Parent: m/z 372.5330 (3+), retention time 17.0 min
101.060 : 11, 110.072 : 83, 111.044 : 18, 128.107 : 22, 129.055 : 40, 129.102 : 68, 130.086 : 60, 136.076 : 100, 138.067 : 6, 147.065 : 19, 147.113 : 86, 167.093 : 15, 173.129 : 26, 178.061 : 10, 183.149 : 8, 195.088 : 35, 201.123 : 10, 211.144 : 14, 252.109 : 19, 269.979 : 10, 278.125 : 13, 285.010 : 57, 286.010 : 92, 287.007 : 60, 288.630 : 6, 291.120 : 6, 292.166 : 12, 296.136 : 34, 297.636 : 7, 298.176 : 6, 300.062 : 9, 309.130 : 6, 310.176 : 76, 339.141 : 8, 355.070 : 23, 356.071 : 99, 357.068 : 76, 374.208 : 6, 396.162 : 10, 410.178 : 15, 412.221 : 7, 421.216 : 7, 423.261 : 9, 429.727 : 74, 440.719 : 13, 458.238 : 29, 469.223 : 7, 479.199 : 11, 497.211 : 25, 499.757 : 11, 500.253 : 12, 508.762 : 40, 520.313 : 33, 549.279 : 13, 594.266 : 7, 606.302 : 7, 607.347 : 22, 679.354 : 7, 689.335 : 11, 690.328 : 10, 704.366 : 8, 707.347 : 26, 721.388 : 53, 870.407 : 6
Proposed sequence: VTGHNSPLYK
Reliability: secure
Next best: -
Modified residues: none | Chemical formula: C50H78N14O15 | Calculated monoisotopic mass: 1114.5771 Da | Error: +0.1 ppm | Matched intensity: 59% | Bond coverage: 9 of 9 | Source protein: Chitotriosidase-1 (CHIT1, Q13231) | Location: 221-230
What each peak is:
imm(H) 110.072
y1-H2O 129.102
y1-NH3 130.086
imm(Y) 136.076
y1 147.113
internal-GH-CO 167.093
a2 173.129
internal-PL-CO 183.149
internal-GH 195.088
b2 201.123
internal-PL 211.144
internal-HN 252.109
internal-TGH-H2O 278.125
y2-H2O 292.166
internal-TGH 296.136
internal-SPL 298.176
internal-GHN 309.130
y2 310.176
internal-HNS 339.141
internal-PLY 374.208
internal-GHNS 396.162
internal-TGHN 410.178
internal-NSPL 412.221
y7-NH3^2 421.216
y3 423.261
y7^2 429.727
y8^2 458.238
y9-H2O^2 499.757
y9-NH3^2 500.253
y9^2 508.762
y4 520.313
y5 607.347
y6-NH3 704.366
y6 721.388

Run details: Species sampled: Homo sapiens. Recorded for this sample: material: cerebrospinal fluid; method: label-free nanoLC-MS/MS, Q Exactive DDA Top12. The fragments were produced by HCD.